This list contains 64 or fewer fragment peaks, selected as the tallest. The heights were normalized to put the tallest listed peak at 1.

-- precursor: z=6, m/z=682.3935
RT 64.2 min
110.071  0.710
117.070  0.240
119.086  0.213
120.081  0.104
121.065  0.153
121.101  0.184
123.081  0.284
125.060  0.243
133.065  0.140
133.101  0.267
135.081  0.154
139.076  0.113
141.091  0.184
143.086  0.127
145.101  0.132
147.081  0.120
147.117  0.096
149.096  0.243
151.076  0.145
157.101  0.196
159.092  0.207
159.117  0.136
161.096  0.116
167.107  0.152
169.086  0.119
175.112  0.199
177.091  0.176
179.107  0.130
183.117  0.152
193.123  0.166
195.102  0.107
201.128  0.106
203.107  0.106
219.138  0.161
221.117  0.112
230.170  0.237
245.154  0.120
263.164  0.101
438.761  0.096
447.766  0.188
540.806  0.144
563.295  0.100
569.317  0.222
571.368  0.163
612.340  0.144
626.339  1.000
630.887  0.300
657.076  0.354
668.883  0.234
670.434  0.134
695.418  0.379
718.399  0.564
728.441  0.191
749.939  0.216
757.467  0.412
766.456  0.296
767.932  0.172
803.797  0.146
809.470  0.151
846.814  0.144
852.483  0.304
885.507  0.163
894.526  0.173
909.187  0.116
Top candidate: [+229.1629]-VIEVSHWGNIAVEENVDLK[+229.1629]HTGAVLK[+229.1629]GPFSR
Chance of being right: 99%
Mods: a TMT 6/10/11-plex tag on the N-terminus, a TMT 6/10/11-plex tag on K19 and a TMT 6/10/11-plex tag on K26; Calculated mass: 4088.2780 Da; Bond coverage: 18 of 30; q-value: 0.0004; Protein match: Dolichyl-diphosphooligosaccharide--protein glycosyltransferase subunit 1 (Rpn1, Q91YQ5); Protein positions: 234-264; Species: Mus musculus; Observed mass: 4088.317 Da; Order taken from the database: V1-E3, L18-K19, H20-T21, G22-K26, G27-R31
Peak annotations:
110.071  0.710 (imm(H))
117.070  0.240 (none)
119.086  0.213 (none)
120.081  0.104 (imm(F))
121.065  0.153 (none)
121.101  0.184 (none)
123.081  0.284 (none)
125.060  0.243 (none)
133.065  0.140 (none)
133.101  0.267 (none)
135.081  0.154 (none)
139.076  0.113 (none)
141.091  0.184 (none)
143.086  0.127 (none)
145.101  0.132 (none)
147.081  0.120 (none)
147.117  0.096 (none)
149.096  0.243 (none)
151.076  0.145 (none)
157.101  0.196 (none)
159.092  0.207 (imm(W))
159.117  0.136 (none)
161.096  0.116 (none)
167.107  0.152 (none)
169.086  0.119 (none)
175.112  0.199 (none)
177.091  0.176 (none)
179.107  0.130 (none)
183.117  0.152 (none)
193.123  0.166 (none)
195.102  0.107 (none)
201.128  0.106 (none)
203.107  0.106 (none)
219.138  0.161 (none)
221.117  0.112 (none)
230.170  0.237 (cleaved tag)
245.154  0.120 (none)
263.164  0.101 (none)
438.761  0.096 (b6-H2O^2)
447.766  0.188 (b6^2)
540.806  0.144 (b7^2)
563.295  0.100 (y5)
569.317  0.222 (b8^2)
571.368  0.163 (b3)
612.340  0.144 (none)
626.339  1.000 (b9^2)
630.887  0.300 (y10^2)
657.076  0.354 (y14^3)
668.883  0.234 (none)
670.434  0.134 (b4)
695.418  0.379 (y15^3)
718.399  0.564 (b11^2)
728.441  0.191 (y16^3)
749.939  0.216 (y12^2)
757.467  0.412 (b5)
766.456  0.296 (y17^3)
767.932  0.172 (b12^2)
803.797  0.146 (none)
809.470  0.151 (y18^3)
846.814  0.144 (none)
852.483  0.304 (y19^3)
885.507  0.163 (y20^3)
894.526  0.173 (b6)
909.187  0.116 (y21^3)

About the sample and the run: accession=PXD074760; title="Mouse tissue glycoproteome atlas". Taxon: Mus musculus. This study builds a tissue-resolved N-glycoproteome and proteome atlas of adult male and female C57BL/6N mice across 19 tissues to find sex-linked glycosylation differences. For each tissue, digests from five male and five female mice plus a pooled reference were TMT11plex-labelled, then analysed as HILIC-enriched glycopeptide and unenriched peptide fractions. Digestion of the proteins employed trypsin. MS2 spectra: HCD, acquired on Orbitrap Exploris 240.